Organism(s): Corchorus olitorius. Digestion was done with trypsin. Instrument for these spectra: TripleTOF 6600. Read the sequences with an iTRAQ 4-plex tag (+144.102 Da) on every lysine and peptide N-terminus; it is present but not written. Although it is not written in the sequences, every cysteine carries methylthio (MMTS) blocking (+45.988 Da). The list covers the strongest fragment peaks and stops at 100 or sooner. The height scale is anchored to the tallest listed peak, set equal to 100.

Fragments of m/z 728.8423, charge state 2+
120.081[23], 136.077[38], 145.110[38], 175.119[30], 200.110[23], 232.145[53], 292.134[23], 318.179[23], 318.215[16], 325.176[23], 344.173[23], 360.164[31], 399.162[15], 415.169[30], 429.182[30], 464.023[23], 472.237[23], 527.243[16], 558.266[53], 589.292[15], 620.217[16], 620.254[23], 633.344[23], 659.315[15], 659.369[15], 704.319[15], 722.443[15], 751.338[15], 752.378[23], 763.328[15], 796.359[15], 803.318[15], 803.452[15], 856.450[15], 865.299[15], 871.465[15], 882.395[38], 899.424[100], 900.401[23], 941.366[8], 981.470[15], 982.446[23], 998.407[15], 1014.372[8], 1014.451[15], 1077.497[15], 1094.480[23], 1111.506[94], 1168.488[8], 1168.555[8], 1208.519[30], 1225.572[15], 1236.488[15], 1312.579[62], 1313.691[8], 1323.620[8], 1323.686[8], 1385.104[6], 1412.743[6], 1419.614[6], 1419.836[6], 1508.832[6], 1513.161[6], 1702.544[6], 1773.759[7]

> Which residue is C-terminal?
R, arginine.

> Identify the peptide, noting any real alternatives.
SNPDFYNWNR
Probability correct: 0.99

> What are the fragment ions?
120.08 [F immonium], 136.08 [Y immonium], 145.11 [whole tag], 175.12 [y1], 232.15 [b1], 360.16 [internal PDF], 558.27 [b4], 589.29 [y4], 752.38 [y5], 882.40 [y6-NH3], 899.42 [y6], 982.45 [b7], 1014.45 [y7], 1094.48 [y8-NH3], 1111.51 [y8], 1168.49 [b8], 1208.52 [y9-NH3], 1225.57 [y9]

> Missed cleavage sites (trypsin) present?
It has none.

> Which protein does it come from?
Pectin acetylesterase (COLO4_16728, A0A1R3JFX7), residues 111 to 120.

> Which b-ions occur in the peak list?
b1, b4, b7 and b8.

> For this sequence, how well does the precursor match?
A theoretical m/z of 728.8399 puts the error at +3.2 ppm.